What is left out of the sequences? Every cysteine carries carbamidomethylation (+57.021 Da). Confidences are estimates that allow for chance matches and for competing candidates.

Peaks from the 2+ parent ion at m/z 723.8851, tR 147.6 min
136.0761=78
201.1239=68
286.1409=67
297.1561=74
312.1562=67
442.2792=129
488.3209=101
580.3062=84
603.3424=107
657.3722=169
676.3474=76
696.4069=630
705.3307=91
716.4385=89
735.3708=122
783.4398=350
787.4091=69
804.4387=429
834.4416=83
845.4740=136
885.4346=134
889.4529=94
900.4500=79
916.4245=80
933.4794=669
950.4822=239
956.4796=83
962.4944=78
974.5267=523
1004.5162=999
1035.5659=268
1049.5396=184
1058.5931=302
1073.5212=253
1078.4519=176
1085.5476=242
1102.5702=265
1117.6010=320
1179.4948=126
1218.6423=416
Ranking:
* EVTLAEFSQPLGR (0.99)
Mods: none
Calculated mass: 1445.7514 Da
Share of listed intensity explained: 39%
Backbone bonds with an ion: 7 of 12
Protein: Elongation factor Tu GTP binding domain-containing protein (TGRH88_047600, A0A7J6K1E8)
Location: 668-680
Protein's organism: Toxoplasma gondii
Explained peaks: 442.2792 y4; 657.3722 y6; 804.4387 y7; 933.4794 y8; 1004.5162 y9; 1117.6010 y10; 1218.6423 y11; 787.4091 y7-NH3; 312.1562 b3-H2O; 201.1239 a2

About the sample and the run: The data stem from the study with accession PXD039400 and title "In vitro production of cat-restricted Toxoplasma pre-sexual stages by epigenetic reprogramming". Species listed for the study: Homo sapiens and Toxoplasma gondii RH. Experimental condition: strain: RH AP2XII-1 mAID / AP2XI-2 mAID; material: infected human foreskin fibroblast cells; genotype: AP2XII-1 and AP2XI-2 conditional double knockdown (auxin-inducible degron); treatment: indole-3-acetic acid (AP2 depletion); time: 48 h; medium: DMEM with 10% fetal bovine serum. Protease for the digest: trypsin. Measured on Q Exactive HF.